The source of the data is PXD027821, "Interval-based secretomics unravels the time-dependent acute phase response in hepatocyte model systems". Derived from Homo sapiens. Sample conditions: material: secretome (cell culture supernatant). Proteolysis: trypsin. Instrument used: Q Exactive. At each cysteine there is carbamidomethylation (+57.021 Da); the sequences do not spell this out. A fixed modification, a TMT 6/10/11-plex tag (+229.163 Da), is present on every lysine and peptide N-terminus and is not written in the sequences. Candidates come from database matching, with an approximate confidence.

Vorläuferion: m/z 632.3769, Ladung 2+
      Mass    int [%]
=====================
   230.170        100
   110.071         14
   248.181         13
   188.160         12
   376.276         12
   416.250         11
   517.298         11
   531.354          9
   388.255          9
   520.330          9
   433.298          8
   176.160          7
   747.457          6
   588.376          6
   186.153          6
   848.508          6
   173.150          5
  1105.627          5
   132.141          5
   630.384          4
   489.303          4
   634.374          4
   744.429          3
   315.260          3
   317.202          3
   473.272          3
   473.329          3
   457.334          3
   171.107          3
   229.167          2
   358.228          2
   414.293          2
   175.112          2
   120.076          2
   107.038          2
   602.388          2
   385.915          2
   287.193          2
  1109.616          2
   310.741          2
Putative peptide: WTLNSGK [99%]
Mods: only the fixed ones
Molecular formula: C52[13C]8H96N12[15N]2O15
Share of listed intensity explained: 61%
Backbone bonds with an ion: 6 of 6
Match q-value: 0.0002
From protein: Phostensin (PPP1R18, Q6NYC8)
Taxon: Homo sapiens
Measured neutral mass: 1262.739 Da
Stretches of unproven order: none
Fragment ions:
mz,ion
230.170,whole tag
376.276,y1
388.255,a1
416.250,b1
433.298,y2
489.303,a2
517.298,b2
520.330,y3
602.388,a3
630.384,b3
634.374,y4
744.429,b4
747.457,y5
848.508,y6